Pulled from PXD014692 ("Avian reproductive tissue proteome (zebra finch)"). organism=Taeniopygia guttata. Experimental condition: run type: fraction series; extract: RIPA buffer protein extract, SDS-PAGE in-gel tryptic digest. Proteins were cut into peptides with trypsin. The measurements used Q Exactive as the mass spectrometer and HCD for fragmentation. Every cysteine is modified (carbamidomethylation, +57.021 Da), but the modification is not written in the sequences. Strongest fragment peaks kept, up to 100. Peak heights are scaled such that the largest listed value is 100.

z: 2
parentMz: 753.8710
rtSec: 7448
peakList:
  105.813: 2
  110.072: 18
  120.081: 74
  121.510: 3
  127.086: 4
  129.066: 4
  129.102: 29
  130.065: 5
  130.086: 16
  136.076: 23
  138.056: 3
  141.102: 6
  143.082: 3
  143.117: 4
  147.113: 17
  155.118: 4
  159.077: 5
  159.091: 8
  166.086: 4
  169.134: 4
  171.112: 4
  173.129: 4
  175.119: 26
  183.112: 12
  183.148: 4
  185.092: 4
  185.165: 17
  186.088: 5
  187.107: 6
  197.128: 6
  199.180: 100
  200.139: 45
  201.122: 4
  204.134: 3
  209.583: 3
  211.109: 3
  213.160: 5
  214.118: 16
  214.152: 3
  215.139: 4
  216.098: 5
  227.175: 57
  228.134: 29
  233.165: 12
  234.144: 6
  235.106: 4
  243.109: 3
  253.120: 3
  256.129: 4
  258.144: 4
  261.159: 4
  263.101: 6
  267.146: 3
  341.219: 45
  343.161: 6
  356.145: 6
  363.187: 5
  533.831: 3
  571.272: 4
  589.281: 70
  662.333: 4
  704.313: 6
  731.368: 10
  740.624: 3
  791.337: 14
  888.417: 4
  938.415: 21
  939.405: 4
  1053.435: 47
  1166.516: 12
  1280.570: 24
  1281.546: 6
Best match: LINIDFSDPEESK
Conf.: 99%
Chemical formula: C66H103N15O25 | Monoisotopic mass: 1505.7250 Da | Error: +1.7 ppm | Share of listed intensity explained: 68% | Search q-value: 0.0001 | Neutral mass: 1505.727 Da
Marked peaks:
y1+ +K	147.113
y2+ +S	234.144
y3+ +E	363.187
y5+ +PE	589.281
y6+ +D	704.313
y7+ +S	791.337
y8+ +F	938.415
y9+ +D	1053.435
y10+ +I	1166.516
y11+ +N	1280.570
b2+ +LI	227.175
b3+ +N	341.219
y1-H2O+	129.102
y1-NH3+	130.086
y5-H2O+	571.272
a2+	199.180
internal-IN-CO	200.139
internal-IN	228.134
internal-FS	235.106
internal-DF	263.101
internal-NID	343.161
internal-PEE	356.145
imm F	120.081